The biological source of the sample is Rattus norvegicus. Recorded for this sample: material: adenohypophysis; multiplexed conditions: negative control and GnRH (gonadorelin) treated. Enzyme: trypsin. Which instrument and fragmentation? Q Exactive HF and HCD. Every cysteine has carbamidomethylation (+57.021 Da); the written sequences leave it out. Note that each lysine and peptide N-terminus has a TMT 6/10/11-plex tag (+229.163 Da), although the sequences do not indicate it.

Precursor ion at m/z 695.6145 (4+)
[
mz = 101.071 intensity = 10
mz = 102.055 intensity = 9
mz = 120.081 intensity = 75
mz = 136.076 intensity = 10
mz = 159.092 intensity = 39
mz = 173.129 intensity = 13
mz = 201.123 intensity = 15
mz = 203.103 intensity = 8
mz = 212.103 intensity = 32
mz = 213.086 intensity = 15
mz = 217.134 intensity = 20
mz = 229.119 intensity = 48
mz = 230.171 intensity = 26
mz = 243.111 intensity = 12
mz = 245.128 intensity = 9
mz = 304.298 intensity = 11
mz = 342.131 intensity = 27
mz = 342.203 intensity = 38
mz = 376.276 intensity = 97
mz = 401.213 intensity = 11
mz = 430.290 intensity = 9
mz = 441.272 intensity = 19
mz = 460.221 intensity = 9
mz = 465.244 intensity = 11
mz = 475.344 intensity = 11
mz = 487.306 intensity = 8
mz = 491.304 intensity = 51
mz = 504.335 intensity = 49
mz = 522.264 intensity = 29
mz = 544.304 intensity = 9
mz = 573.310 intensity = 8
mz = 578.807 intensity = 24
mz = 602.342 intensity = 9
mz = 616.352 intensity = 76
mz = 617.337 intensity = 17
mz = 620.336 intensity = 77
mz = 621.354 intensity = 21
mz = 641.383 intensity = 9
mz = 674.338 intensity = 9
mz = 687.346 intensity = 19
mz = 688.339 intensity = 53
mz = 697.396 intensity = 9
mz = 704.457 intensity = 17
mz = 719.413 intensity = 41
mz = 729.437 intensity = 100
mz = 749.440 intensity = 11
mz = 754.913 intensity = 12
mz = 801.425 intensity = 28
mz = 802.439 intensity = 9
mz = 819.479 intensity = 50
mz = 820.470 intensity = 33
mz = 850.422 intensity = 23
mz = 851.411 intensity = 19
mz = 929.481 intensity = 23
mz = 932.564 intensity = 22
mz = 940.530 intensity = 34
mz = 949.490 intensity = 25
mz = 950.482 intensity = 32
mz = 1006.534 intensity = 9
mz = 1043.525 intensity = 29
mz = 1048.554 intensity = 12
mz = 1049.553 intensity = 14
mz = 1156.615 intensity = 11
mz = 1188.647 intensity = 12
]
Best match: SLADLPNFTPFPDEWTVEDK
Estimated confidence: 99%
PTMs: only the fixed ones
Elemental formula: C123[13C]8H193N25[15N]2O39
Monoisotopic mass: 2778.4158 Da
Share of listed intensity explained: 50%
Bond coverage: 11 of 19
Measured neutral mass: 2778.429 Da
Labelled peaks: [(376.276, "y1"), (491.304, "y2"), (719.413, "y4"), (820.470, "y5"), (1006.534, "y6"), (674.338, "y9 2+"), (430.290, "b2"), (616.352, "b4"), (729.437, "b5"), (940.530, "b7"), (1188.647, "b9"), (602.342, "y3-H2O"), (173.129, "int. TV-CO"), (201.123, "int. TV"), (212.103, "int. PN"), (213.086, "int. PD"), (217.134, "int. PF-CO"), (229.119, "int. DL"), (245.128, "int. PF"), (342.131, "int. PDE"), (460.221, "int. PNFT"), (102.055, "immonium E"), (120.081, "immonium F"), (159.092, "immonium W"), (230.171, "intact tag")]